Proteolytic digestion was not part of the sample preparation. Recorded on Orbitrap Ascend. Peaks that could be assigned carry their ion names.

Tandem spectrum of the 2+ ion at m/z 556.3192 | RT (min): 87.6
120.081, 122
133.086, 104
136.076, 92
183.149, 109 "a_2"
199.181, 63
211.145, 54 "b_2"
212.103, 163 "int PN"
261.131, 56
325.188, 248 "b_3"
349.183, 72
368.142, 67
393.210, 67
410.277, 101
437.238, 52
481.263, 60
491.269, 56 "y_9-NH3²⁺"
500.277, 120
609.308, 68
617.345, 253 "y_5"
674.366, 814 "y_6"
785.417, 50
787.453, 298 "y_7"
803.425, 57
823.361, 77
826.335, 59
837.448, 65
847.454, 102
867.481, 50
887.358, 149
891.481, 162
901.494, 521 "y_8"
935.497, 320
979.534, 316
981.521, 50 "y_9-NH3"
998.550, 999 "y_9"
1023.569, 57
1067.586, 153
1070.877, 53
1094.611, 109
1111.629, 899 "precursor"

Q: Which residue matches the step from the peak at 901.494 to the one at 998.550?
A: Gap 97.056: proline (P), residue mass 97.053.

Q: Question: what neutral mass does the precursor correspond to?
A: Neutral mass = 2 × (m/z − 1.00728) = 1110.624 Da.

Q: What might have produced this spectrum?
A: LPNLGPLRTM - firm, 99%